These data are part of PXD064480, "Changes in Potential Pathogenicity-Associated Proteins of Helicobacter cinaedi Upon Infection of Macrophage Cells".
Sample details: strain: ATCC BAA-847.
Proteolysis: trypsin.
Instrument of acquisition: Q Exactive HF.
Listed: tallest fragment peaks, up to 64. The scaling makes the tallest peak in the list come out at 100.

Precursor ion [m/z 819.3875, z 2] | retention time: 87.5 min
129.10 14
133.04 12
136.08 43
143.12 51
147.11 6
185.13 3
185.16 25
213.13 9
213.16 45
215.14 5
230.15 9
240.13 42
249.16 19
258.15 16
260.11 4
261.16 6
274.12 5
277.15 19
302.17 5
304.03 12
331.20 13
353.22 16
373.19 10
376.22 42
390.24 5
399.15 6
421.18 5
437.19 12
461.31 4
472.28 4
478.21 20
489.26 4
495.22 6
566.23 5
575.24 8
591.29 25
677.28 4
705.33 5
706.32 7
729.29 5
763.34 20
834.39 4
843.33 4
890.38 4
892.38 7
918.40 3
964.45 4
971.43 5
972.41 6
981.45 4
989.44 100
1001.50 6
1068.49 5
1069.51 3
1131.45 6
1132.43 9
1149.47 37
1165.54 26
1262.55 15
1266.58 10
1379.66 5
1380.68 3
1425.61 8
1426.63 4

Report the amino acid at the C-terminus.
That is lysine (K).

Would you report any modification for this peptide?
Yes. To be listed: carbamidomethylation on C5 and carbamidomethylation on C12.

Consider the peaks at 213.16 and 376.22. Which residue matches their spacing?
That is a gap of 163.06, so it matches tyrosine (Y) (residue mass 163.06).

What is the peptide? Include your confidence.
  VLYLC(+57.02)PEGDLGC(+57.02)NK (0.99)

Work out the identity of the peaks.
147.11 y1 | 261.16 y2 | 421.18 y3 | 478.21 y4 | 591.29 y5 | 706.32 y6 | 763.34 y7 | 892.38 y8 | 989.44 y9 | 495.22 y9++ | 1149.47 y10 | 575.24 y10++ | 1262.55 y11 | 1425.61 y12 | 213.16 b2 | 376.22 b3 | 129.10 y1-H2O | 971.43 y9-H2O | 972.41 y9-NH3 | 1131.45 y10-H2O | 1132.43 y10-NH3 | 566.23 y10-H2O++ | 185.16 a2 | 249.16 internal-LY-CO | 274.12 internal-LC(+57.02) | 277.15 internal-LY | 390.24 internal-LYL | 399.15 internal-PEGD | 437.19 internal-YLC(+57.02) | 133.04 imm(C(cam)) | 136.08 imm(Y)